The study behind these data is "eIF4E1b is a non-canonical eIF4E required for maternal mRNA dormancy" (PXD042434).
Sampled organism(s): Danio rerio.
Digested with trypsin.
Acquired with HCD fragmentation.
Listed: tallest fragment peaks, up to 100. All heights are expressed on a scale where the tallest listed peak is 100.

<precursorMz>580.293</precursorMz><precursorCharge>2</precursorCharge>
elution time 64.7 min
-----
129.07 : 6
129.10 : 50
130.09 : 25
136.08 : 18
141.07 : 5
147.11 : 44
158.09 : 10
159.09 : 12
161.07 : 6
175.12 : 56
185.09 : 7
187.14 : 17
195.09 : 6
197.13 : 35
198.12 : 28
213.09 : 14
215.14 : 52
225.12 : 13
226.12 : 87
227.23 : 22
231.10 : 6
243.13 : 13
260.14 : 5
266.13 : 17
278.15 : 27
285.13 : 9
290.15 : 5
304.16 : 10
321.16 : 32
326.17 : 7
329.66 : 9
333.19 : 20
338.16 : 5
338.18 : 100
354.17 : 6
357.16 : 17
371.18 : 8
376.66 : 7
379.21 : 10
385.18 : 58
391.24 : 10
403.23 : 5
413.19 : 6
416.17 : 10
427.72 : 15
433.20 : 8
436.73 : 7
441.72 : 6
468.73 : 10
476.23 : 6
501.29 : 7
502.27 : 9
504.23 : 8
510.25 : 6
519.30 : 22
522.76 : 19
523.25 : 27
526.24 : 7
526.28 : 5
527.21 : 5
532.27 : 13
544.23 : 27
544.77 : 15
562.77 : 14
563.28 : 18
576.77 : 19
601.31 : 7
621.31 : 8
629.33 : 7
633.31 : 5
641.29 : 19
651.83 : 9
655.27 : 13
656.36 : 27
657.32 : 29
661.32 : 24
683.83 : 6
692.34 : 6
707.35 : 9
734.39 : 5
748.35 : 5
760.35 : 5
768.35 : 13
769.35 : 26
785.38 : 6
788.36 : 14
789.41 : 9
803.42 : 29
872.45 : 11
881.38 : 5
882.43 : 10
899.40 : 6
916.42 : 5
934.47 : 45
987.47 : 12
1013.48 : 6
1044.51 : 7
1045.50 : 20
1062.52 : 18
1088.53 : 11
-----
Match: PQMFHQLMK (0.99)
Modifications: none | Formula: C52H82N14O12S2 | Intensity explained: 44% | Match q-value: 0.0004 | Organism: Danio rerio | Order not fixed by the main ion series: none
Identified fragments: y1 (147.11), y2 (278.15), y3 (391.24), y4 (519.30), y5 (656.36), y6 (803.42), y7 (934.47), y8 (1062.52), b2 (226.12), b3 (357.16), b4 (504.23), b5 (641.29), b6 (769.35), b6++ (385.18), b7 (882.43), b7++ (441.72), b8 (1013.48), y1-H2O (129.10), y1-NH3 (130.09), y2-H2O (260.14), y4-H2O (501.29), y4-NH3 (502.27), y8-NH3 (1045.50), y8-NH3++ (523.25), b6-NH3++ (376.66), b7-NH3++ (433.20), a2 (198.12), a4 (476.23), int(HQL) (379.21), int(FHQ) (413.19), int(MFH) (416.17), int(HQLM) (510.25), int(FHQL) (526.28), int(QMFH) (544.23)